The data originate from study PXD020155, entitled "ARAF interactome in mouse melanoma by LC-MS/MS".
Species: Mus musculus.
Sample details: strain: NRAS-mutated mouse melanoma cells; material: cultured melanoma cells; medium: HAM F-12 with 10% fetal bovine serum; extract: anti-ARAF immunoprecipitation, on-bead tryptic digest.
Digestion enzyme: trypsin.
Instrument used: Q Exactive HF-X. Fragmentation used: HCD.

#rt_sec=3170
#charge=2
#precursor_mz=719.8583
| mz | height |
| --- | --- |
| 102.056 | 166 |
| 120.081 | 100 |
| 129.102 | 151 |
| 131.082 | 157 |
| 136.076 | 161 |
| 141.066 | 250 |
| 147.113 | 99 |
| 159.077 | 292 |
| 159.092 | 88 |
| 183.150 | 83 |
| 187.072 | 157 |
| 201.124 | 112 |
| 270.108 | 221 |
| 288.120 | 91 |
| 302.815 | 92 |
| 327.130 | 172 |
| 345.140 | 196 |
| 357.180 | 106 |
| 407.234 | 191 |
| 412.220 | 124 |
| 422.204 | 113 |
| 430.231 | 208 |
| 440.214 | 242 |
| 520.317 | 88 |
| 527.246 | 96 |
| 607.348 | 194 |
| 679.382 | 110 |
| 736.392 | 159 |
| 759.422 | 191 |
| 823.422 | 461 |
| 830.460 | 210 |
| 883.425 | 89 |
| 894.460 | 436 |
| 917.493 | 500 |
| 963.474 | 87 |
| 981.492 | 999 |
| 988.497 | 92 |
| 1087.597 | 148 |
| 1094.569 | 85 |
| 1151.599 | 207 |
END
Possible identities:
1. GTEGLSASESLM(+15.99)LK | 0.99
Error: -0.0 ppm
Matched intensity: 82%
Bonds covered: 11 of 13
Protein match: E3 ubiquitin-protein ligase MYCBP2 (Mycbp2, Q7TPH6)
Taxon: Mus musculus
Fragment ions:
* 147.113 = y1
* 407.234 = y3
* 520.317 = y4
* 607.348 = y5
* 736.392 = y6
* 823.422 = y7
* 894.460 = y8
* 981.492 = y9
* 1094.569 = y10
* 1151.599 = y11
* 159.077 = b2
* 288.120 = b3
* 345.140 = b4
* 129.102 = y1-H2O
* 759.422 = y7-CH4SO
* 830.460 = y8-CH4SO
* 917.493 = y9-CH4SO
* 963.474 = y9-H2O
* 1087.597 = y11-CH4SO
* 141.066 = b2-H2O
* 270.108 = b3-H2O
* 327.130 = b4-H2O
* 440.214 = b5-H2O
* 527.246 = b6-H2O
* 131.082 = a2
* 187.072 = int(EG)
* 201.124 = int(LS)
* 102.056 = E immonium